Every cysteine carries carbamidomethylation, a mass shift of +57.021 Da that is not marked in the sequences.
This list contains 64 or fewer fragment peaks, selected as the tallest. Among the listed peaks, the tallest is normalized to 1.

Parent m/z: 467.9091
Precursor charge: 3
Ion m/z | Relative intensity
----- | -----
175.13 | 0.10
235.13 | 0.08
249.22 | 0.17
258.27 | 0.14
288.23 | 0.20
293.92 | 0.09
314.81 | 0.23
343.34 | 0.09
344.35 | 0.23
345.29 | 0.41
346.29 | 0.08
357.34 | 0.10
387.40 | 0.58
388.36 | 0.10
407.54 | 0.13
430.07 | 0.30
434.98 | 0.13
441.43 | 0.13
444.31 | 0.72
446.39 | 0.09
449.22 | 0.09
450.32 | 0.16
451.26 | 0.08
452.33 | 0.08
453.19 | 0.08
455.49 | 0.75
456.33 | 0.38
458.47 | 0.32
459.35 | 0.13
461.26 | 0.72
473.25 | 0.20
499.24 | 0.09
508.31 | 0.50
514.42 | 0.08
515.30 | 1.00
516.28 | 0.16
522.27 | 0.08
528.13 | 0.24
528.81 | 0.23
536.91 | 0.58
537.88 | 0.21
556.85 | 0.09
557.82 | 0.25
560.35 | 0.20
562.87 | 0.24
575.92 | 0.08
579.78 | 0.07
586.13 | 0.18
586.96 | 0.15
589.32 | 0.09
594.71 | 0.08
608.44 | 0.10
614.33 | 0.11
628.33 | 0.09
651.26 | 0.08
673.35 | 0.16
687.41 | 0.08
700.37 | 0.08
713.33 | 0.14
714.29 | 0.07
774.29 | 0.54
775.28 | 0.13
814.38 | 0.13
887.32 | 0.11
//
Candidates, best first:
* DATHDYAIQVLR | 0.99
Mods: none | Chemical formula: C61H96N18O20 | Theoretical neutral mass: 1400.7048 Da | Precursor error: +0.5 ppm | Bond coverage: 6 of 11 | Neutral mass: 1400.705 Da | Residues the ladder does not order: D1-A2, T3-A7
Fragment matches:
mz,ion
175.13,y1
288.23,y2
387.40,y3
515.30,y4
258.27,y4(2+)
628.33,y5
314.81,y5(2+)
608.44,y10(2+)
774.29,b7
887.32,b8
444.31,b8(2+)
508.31,b9(2+)
614.33,b11(2+)
522.27,b5-H2O
343.34,b6-H2O(2+)
499.24,b9-H2O(2+)
557.82,b10(2+) or y9(2+)
388.36,y3 13C
516.28,y4 13C
775.28,b7 13C

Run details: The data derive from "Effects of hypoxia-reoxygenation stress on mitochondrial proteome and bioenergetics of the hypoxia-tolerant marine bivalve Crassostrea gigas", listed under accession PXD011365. The sample material stems from Magallana gigas. Recorded for this sample: material: gill mitochondria; extract: phosphoprotein-enriched mitochondrial proteins. The digestion used trypsin. Fragment tolerance: 0.5 m/z.